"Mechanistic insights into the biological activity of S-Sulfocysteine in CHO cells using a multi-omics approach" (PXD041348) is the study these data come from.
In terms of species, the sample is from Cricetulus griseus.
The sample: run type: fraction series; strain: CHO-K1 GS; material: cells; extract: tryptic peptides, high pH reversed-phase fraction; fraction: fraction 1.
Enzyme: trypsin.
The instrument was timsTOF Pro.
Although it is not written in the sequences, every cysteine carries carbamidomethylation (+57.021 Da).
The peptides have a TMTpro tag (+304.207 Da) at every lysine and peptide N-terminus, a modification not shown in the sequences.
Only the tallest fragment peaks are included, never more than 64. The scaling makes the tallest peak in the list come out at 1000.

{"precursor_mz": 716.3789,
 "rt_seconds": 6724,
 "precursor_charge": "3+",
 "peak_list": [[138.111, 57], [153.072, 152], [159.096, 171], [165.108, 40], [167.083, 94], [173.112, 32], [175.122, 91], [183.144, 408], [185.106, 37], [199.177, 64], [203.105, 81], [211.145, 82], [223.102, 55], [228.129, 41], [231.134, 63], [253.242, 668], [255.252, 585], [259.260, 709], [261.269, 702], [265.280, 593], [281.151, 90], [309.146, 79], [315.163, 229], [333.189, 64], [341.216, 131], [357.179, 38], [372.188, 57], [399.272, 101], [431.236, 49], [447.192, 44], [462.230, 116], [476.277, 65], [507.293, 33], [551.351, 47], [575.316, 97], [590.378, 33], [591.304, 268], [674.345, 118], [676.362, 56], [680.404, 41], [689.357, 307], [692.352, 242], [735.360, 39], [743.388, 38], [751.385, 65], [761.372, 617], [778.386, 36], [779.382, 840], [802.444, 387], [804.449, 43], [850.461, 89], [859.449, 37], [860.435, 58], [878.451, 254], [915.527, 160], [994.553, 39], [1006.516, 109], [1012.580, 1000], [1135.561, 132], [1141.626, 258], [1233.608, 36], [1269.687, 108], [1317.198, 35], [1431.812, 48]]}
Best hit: NGDTSVQEPLLNLEGTR, probability 0.99
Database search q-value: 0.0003; From protein: 28S ribosomal protein S34, mitochondrial (Mrps34, G3HBN7); Residues: 181-197; Taxon: Cricetulus griseus; Precursor neutral mass: 2146.115 Da; Stretches of unproven order: N1-G2, G15-T16
Assignments: y9 (1012.58) | b5 (779.38) | b5-H2O (761.37) | y7 (802.44) | y6 (689.36) | b3 (591.30) | y10 (1141.63) | b6 (878.45) | b4 (692.35) | y8 (915.53) | b8 (1135.56) | internal LLN (341.22) | b4-H2O (674.35) | y4 (462.23) | b7 (1006.52) | y11 (1269.69) | y5 (575.32) | y1 (175.12) | a6 (850.46) | internal PL (211.15) | b2 (476.28) | y3 (333.19) | b6-H2O (860.44) | y12-NH3++ (676.36) | y4-NH3++ (223.10) | y9-H2O (994.55) | internal VQE (357.18)